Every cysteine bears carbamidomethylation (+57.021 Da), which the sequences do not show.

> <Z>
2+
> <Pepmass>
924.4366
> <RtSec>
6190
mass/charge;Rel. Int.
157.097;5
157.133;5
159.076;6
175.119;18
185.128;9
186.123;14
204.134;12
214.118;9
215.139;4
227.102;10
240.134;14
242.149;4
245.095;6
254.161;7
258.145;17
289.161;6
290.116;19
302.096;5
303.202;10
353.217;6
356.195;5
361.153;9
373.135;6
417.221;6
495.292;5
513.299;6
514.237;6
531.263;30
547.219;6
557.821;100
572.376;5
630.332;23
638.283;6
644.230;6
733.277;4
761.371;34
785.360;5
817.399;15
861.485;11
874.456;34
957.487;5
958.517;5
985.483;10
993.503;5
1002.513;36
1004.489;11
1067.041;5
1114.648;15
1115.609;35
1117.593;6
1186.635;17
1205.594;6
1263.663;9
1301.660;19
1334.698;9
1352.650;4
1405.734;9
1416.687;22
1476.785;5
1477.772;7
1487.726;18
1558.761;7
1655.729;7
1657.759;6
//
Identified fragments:
- internal AL-CO, 157.133
- b2, 159.076
- y1, 175.119
- internal AL, 185.128
- internal VN-CO, 186.123
- internal VN, 214.118
- internal LQ, 242.149
- y2, 289.161
- b3, 290.116
- internal ADD, 302.096
- b4, 361.153
- internal AADD, 373.135
- y3, 417.221
- y4-NH3, 514.237
- y4, 531.263
- b6, 547.219
- y5, 630.332
- b7-H2O, 644.230
- b8, 733.277
- y6, 761.371
- y7, 874.456
- y8-NH3, 985.483
- y8, 1002.513
- y10, 1186.635
- y11, 1301.660
- y12, 1416.687
- y13, 1487.726
- y14, 1558.761
Possible peptides:
#1 TGMAADDALQLMVNQNR, probability 99%
Elemental formula: C74H126N24O27S2; Mass error: -4.3 ppm; Share of listed intensity explained: 49%; Bonds covered: 15 of 16; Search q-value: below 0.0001; From protein: D-beta-hydroxybutyrate dehydrogenase (bdh-2, Q5LPM5); Position in protein: 197-213; Taxon: Ruegeria pomeroyi; Order taken from the database: T1-G2
Apparently also in the isolation window: GVTLAAASTMEKDLGVVGK [z=2] - b2 157.097, y2 204.134, b3 258.145, y3 303.202, b6 513.299, y6 572.376, y12 1263.663, y13 1334.698, y14 1405.734

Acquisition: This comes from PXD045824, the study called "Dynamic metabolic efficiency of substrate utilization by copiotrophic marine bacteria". Species in the dataset: Alteromonas macleodii and Ruegeria pomeroyi DSS-3. Two copiotrophic marine bacteria, Ruegeria pomeroyi DSS-3 and Alteromonas macleodii MIT1002, were grown in batch culture on glucose, acetate, or both at equal carbon equivalents. Growth, uptake, respiration and gene and protein expression were followed through the growth cycle to understand determinants of bacterial growth and carbon use efficiency. Proteomes of biological triplicates were measured by label-free LC-MS/MS. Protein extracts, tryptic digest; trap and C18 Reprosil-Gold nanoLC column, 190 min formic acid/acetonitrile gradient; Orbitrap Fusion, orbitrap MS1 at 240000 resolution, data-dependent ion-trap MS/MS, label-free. The sample: strain: DSS-3; material: cells; medium: acetate. The enzyme used for digestion was trypsin. MS instrument: Orbitrap Fusion.